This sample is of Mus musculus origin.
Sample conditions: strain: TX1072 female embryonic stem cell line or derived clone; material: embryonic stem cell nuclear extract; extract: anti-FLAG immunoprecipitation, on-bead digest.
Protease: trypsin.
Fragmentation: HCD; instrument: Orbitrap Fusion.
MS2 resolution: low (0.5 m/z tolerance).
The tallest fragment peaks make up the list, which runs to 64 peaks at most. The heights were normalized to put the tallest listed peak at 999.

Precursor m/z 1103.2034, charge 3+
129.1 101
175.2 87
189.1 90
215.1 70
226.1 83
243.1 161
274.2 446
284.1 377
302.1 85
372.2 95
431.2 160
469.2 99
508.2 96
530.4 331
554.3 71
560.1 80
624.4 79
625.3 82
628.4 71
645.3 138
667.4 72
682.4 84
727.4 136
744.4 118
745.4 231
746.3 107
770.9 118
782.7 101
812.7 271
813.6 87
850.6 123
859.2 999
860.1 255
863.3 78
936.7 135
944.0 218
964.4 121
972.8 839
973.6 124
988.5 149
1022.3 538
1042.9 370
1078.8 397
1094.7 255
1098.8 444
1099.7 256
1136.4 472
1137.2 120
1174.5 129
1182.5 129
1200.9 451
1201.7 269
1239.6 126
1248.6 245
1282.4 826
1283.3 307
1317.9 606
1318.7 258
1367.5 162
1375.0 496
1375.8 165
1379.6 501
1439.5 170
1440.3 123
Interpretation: STLEENAYEDIVGGLPKENPYEDVDLKNR, 99%
Elemental formula: C143H223N37O53; Calculated mass: 3306.5892 Da; Precursor error: -0.2 ppm; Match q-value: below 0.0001; Protein: DENN domain-containing protein 2B (Dennd2b, Q924W7); Protein positions: 478-506; Organism: Mus musculus; Stretches of unproven order: S1-T2, G14-N19, P20-Y21, E22-D23, L26-N28
Peak labels:
175.2 y1
530.4 y4
645.3 y5
744.4 y6
988.5 y8
1248.6 y10
944.0 y16(2+)
972.8 y17(2+)
1022.3 y18(2+)
1078.8 y19(2+)
1136.4 y20(2+)
1200.9 y21(2+)
1282.4 y22(2+)
1317.9 y23(2+)
1375.0 y24(2+)
1439.5 y25(2+)
189.1 b2
302.1 b3
431.2 b4
560.1 b5
745.4 b7
628.4 y5-NH3
284.1 b3-H2O
274.2 a3
727.4 b7-H2O or y6-NH3
859.2 y14(2+) or y7
746.3 b7+i